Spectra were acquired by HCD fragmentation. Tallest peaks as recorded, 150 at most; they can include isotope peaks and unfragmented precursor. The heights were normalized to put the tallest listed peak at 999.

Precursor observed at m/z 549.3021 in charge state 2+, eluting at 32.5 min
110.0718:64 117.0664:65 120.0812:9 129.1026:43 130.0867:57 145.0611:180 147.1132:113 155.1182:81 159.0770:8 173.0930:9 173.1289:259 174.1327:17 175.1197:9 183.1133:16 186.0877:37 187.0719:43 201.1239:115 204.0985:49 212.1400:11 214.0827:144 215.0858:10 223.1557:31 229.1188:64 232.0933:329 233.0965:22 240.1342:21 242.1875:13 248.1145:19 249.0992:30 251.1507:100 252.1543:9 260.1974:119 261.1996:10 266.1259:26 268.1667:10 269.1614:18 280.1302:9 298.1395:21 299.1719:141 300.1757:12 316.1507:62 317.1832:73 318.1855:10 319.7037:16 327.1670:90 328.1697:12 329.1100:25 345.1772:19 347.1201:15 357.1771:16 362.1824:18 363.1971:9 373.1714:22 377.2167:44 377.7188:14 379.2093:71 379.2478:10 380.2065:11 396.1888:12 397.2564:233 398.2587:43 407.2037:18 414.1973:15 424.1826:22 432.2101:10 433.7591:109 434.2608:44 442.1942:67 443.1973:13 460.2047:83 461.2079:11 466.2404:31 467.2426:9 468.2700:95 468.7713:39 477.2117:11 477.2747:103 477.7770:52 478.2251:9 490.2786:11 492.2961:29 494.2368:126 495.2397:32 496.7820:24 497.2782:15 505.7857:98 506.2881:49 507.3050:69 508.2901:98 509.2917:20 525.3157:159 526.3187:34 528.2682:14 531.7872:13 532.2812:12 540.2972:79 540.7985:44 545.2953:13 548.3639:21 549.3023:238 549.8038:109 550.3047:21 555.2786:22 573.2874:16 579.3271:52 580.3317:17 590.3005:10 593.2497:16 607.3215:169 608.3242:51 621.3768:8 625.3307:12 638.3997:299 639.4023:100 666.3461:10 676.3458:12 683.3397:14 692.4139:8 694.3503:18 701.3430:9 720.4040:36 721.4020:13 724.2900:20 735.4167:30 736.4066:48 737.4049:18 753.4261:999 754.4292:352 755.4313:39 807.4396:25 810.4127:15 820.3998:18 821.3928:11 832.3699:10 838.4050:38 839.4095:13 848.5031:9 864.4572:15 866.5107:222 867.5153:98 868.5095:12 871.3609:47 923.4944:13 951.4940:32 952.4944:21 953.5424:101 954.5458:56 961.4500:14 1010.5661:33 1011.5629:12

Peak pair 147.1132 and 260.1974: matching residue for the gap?
The separation is 113.0842, consistent with leucine or isoleucine (L/I) at residue mass 113.0841.

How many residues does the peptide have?
A total of 10 residues.

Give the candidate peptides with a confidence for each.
{"SGSIDIQHLK": 0.99}

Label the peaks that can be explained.
y1+ 147.1132, y2+ 260.1974, y3+ 397.2564, y4+ 525.3157, y5+ 638.3997, y5++ 319.7037, y6+ 753.4261, y6++ 377.2167, y7+ 866.5107, y7++ 433.7591, y8+ 953.5424, y8++ 477.2747, y9+ 1010.5661, y9++ 505.7857, b2+ 145.0611, b3+ 232.0933, b4+ 345.1772, b5+ 460.2047, b6+ 573.2874, b7+ 701.3430, b8+ 838.4050, b9+ 951.4940, y1-H2O+ 129.1026, y1-NH3+ 130.0867, y2-H2O+ 242.1875, y3-H2O+ 379.2478, y4-H2O+ 507.3050, y4-NH3+ 508.2901, y5-NH3+ 621.3768, y6-H2O+ 735.4167, y6-NH3+ 736.4066, y7-H2O+ 848.5031, y8-H2O++ 468.2700, y9-H2O++ 496.7820, b3-H2O+ 214.0827, b4-H2O+ 327.1670, b5-H2O+ 442.1942, b6-H2O+ 555.2786, b7-H2O+ 683.3397, b8-H2O+ 820.3998, a2+ 117.0664, a3+ 204.0985, a4+ 317.1832, a5+ 432.2101, a6+ 545.2953, a8+ 810.4127, a9+ 923.4944, precursor-H2O++ 540.2972, precursor++ 549.3023, int(SI-CO) 173.1289, int(SI-H2O) 183.1133, int(SI) 201.1239, int(HL-CO) 223.1557, int(ID) 229.1188, int(HL) 251.1507, int(QH) 266.1259, int(SID-H2O) 298.1395, int(SID) 316.1507, int(DIQ) 357.1771, int(GSID) 373.1714, int(IQH) 379.2093, int(IQHL) 492.2961, int(DIQH) 494.2368, Imm-H 110.0718, int(SI-CO) M+1 174.1327, b3-H2O+ M+1 215.0858, b3+ M+1 233.0965, int(HL) M+1 252.1543, y2+ M+1 261.1996, a4+ M+1 318.1855, b4-H2O+ M+1 328.1697, y6++ M+1 377.7188, y3+ M+1 398.2587, y7++ M+1 434.2608, b5-H2O+ M+1 443.1973, b5+ M+1 461.2079, y8-H2O++ M+1 468.7713, y8++ M+1 477.7770, int(DIQH) M+1 495.2397, y9++ M+1 506.2881, y4-NH3+ M+1 509.2917, y4+ M+1 526.3187, precursor-H2O++ M+1 540.7985, precursor++ M+1 549.8038, precursor++ M+2 550.3047, y5+ M+1 639.4023, y6-NH3+ M+1 737.4049, y6+ M+1 754.4292, y6+ M+2 755.4313, b8+ M+1 839.4095, y7+ M+1 867.5153, b9+ M+1 952.4944, y8+ M+1 954.5458, y9+ M+1 1011.5629

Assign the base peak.
The signal at m/z 753.4261 is annotated y6+: the last 6 residues (DIQHLK), charge 1+.

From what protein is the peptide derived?
Cytoplasmic dynein 2 intermediate chain 1 (DYNC2I1, Q8WVS4), residues 1027 to 1036.

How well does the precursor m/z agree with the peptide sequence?
m/z (calc) = 549.3011; error = +1.8 ppm.

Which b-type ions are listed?
b2, b3, b4, b5, b6, b7, b8 and b9.